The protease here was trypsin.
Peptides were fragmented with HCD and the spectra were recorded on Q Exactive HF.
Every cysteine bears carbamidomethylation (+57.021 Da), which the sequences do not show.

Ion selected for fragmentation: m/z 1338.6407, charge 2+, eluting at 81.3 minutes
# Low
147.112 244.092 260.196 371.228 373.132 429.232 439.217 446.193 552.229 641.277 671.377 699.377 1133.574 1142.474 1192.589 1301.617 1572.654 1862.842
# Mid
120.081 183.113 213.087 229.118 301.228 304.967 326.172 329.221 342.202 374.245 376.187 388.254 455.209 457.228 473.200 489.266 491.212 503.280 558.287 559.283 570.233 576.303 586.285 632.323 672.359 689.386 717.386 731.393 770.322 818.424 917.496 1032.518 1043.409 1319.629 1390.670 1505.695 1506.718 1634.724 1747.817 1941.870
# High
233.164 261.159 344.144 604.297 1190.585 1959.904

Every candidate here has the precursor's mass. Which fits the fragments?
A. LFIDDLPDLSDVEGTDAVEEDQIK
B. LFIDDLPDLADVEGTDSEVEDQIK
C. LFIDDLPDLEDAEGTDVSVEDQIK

Best fit: C
Matches among the b and y ions: 14 for A, 15 for B and 23 for C.

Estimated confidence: 99%
Fragment matches: 147.112 y1, 260.196 y2, 388.254 y3, 503.280 y4, 632.323 y5, 731.393 y6, 818.424 y7, 917.496 y8, 1032.518 y9, 1133.574 y10, 1190.585 y11, 1319.629 y12, 1390.670 y13, 1505.695 y14, 1634.724 y15, 1747.817 y16, 1862.842 y17, 1959.904 y18, 261.159 b2, 374.245 b3, 489.266 b4, 604.297 b5, 717.386 b6, 371.228 y3-NH3, 1301.617 y12-H2O, 1941.870 y18-H2O, 586.285 b5-H2O, 699.377 b6-H2O, 233.164 a2, 576.303 a5, 689.386 a6, 213.087 internal PD, 229.118 internal ID, 244.092 internal DQ, 326.172 internal DLP, 344.144 internal IDD, 373.132 internal EDQ, 376.187 internal FID, 455.209 internal PDLE, 457.228 internal IDDL, 491.212 internal FIDD, 641.277 internal PDLEDA, 120.081 imm(F)